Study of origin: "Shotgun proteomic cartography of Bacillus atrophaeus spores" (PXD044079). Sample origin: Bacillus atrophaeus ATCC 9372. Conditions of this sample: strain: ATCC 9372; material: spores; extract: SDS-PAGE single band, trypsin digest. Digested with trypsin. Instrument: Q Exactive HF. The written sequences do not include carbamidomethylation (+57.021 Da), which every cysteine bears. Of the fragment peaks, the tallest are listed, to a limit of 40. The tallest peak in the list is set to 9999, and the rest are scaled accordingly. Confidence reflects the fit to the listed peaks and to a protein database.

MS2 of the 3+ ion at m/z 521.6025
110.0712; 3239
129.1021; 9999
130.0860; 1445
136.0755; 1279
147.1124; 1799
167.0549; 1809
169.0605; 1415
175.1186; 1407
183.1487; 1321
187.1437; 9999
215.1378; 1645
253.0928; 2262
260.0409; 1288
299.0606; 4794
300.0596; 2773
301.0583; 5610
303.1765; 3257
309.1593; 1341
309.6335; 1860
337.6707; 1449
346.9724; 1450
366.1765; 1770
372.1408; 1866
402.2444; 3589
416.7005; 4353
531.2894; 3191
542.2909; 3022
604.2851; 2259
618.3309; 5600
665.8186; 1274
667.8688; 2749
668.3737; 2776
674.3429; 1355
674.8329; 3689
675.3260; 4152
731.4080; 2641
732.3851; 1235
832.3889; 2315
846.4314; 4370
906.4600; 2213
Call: TIHDHIDLSEVAGR
Match confidence: confident
Formula: C66H107N21O23 | Precursor error: +0.5 ppm | Intensity explained: 49% | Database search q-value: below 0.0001 | Protein match: Ribonuclease (BATR1942_07150, A0ABM5LWV3) | Location: 264-277 | Taxon: Bacillus atrophaeus | Neutral mass: 1561.786 Da | Residues whose order the peaks leave open: T1-I2, H3-H5, A12-G13
Peaks accounted for: {"y1+": 175.1186, "y3+": 303.1765, "y4+": 402.2444, "y5+": 531.2894, "y6+": 618.3309, "y7+": 731.4080, "y8+": 846.4314, "y12++": 674.8329, "b2+": 215.1378, "b5+": 604.2851, "b7+": 832.3889, "b7++": 416.7005, "y12-H2O++": 665.8186, "a2+": 187.1437, "internal HD": 253.0928, "internal IHD": 366.1765, "Imm-H": 110.0712}